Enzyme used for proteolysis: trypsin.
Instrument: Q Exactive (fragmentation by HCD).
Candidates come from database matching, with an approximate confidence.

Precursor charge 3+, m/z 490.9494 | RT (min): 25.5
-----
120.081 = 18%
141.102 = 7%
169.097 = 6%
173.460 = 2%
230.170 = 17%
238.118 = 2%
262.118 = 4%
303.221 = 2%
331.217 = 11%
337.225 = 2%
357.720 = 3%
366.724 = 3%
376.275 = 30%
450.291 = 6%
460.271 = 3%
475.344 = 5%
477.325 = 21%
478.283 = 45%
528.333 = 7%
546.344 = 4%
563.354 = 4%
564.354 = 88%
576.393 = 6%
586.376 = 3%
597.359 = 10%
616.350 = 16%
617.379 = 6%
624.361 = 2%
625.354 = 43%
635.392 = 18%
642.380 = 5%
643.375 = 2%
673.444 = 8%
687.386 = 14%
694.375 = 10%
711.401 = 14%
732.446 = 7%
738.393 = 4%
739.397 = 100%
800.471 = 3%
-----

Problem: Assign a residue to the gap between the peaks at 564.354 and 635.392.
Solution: The separation is 71.038, consistent with alanine (A) at residue mass 71.037.

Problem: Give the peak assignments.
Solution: 376.28: y1 +K(+229.16), 477.33: y2 +T, 564.35: y3 +S, 635.39: y4 +A, 732.45: y5 +P, 366.72: y5++, 331.22: b1 +(+229.16)-T, 478.28: b2 +F, 625.35: b3 +F, 739.40: b4 +N, 546.34: y3-H2O, 617.38: y4-H2O, 357.72: y5-H2O++, 460.27: b2-H2O, 303.22: a1, 450.29: a2, 597.36: a3, 711.40: a4, 141.10: PA-CO internal, 169.10: PA internal, 262.12: FN internal, 120.08: imm F, 230.17: whole tag

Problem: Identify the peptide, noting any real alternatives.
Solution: (+229.16)-TFFNPASTK(+229.16) [0.99]

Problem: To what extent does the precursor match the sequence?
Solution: The calculated m/z comes out at 490.9501, for an error of -1.4 ppm.